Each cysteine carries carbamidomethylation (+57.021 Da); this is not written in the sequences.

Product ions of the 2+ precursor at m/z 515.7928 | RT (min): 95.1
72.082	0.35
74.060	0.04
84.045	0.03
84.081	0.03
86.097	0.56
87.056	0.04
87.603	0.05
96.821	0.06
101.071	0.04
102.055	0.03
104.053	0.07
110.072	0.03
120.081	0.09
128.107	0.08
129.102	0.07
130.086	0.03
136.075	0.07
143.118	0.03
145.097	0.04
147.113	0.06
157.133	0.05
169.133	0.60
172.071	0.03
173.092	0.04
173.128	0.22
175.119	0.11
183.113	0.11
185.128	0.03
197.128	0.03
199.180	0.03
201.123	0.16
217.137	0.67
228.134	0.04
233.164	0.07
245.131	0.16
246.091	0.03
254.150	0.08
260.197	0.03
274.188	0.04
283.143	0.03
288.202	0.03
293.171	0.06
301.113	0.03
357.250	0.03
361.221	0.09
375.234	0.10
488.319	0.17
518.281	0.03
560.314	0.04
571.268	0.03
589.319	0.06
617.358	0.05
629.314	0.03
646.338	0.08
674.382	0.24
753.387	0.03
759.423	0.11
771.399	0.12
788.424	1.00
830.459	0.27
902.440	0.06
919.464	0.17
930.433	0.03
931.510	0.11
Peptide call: VTALQEELK (0.99)
Mods: none
Calculated mass: 1029.5706 Da
Explained intensity: 34%
Assigned peaks: Imm-V (72.082), Imm-T (74.060), Imm-E-H2O (84.045), Imm-K-NH3 (84.081), Imm-L/I (86.097), Imm-Q (101.071), Imm-E (102.055), y1-H2O (129.102), y1-NH3 (130.086), y1 (147.113), a2 (173.128), b2-H2O (183.113), b2 (201.123), b3-H2O (254.150), y2 (260.197), y4 (518.281), y5-NH3 (629.314), y5 (646.338), y6 (759.423), y7 (830.459), y8 (931.510)
Likely also present: LMNGEITVR, charge 2, m/z 516.78; its peaks: y1 (175.119), b2 (245.131), y2 (274.188), y3 (375.234), y4 (488.319), y5 (617.358), y6 (674.382), y7 (788.424), y8 (919.464)

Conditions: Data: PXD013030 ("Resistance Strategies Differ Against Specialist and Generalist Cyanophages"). The sample: organism: Synechococcus; treatment: uninfected. The protein sample was treated with trypsin for digestion. The instrument in this experiment was Q Exactive; ions were fragmented by HCD.